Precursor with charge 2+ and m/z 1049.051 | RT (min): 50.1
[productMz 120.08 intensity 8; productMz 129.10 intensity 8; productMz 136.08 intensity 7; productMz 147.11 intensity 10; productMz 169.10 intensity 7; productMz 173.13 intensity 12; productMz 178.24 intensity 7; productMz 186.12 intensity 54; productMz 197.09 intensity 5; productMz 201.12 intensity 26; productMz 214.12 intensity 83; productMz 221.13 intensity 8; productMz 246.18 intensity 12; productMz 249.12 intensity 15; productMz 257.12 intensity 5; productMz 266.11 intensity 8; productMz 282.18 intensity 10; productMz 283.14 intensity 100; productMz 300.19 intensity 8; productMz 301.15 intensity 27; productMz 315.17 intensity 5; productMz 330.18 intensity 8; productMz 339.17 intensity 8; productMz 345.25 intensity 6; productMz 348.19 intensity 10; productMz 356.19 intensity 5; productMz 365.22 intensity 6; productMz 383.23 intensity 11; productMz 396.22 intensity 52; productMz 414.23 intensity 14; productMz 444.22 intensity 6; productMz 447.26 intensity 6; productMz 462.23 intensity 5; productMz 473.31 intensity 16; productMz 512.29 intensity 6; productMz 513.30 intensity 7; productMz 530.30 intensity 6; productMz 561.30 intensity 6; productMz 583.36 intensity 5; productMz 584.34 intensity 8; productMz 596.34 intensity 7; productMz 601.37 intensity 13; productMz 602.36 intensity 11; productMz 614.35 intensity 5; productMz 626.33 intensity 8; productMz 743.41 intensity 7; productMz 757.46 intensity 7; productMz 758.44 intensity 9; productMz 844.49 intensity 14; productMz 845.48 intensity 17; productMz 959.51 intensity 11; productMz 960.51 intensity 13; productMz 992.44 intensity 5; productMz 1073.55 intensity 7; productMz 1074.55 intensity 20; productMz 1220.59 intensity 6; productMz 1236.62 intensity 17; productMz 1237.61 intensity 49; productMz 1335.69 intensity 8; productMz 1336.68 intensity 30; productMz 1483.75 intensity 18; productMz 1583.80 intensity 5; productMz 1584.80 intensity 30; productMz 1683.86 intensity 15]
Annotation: 120.08 (F immonium); 129.10 (y1-H2O); 136.08 (Y immonium); 147.11 (y1); 173.13 (internal SI-CO); 186.12 (a2); 197.09 (b2-NH3); 201.12 (internal SI); 214.12 (b2); 221.13 (internal TF-CO); 246.18 (y2); 249.12 (internal TF); 257.12 (internal QQ); 282.18 (internal VSI-H2O); 283.14 (b3-H2O); 300.19 (internal VSI); 301.15 (b3); 330.18 (internal VTF-H2O); 345.25 (y3); 348.19 (internal VTF); 356.19 (internal VQQ); 396.22 (b4-H2O); 414.23 (b4); 447.26 (internal VTFV); 473.31 (y4); 513.30 (b5); 584.34 (y5-NH3); 596.34 (b6-H2O); 601.37 (y5); 614.35 (b6); 743.41 (b7-H2O); 757.46 (y7); 844.49 (y8); 959.51 (y9); 960.51 (y9 isotope); 1074.55 (y10); 1220.59 (y11-NH3); 1237.61 (y11); 1336.68 (y12); 1483.75 (y13); 1584.80 (y14); 1683.86 (y15)
Proposed sequence: NVSIVTFVYN[+0.9840]DSGVQQVVK [0.95]
Molecular formula: C94H149N23O31
Theoretical neutral mass: 2096.0790 Da
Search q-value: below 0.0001
Order not shown by the fragments: N1-V2, G13-V14

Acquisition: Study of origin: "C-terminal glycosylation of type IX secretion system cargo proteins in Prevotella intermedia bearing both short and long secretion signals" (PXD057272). This one is from Prevotella intermedia ATCC 25611 = DSM 20706. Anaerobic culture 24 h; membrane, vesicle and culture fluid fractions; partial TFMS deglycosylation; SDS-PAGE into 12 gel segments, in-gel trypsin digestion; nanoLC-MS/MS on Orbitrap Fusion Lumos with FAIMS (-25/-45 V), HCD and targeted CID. Experimental condition: strain: ATCC 25611; medium: brain-heart infusion and tryptic soy broth with hemin, vitamin K and cysteine; time: 24 h growth. Cleavage enzyme: trypsin. Note that the instrument was Orbitrap Fusion Lumos.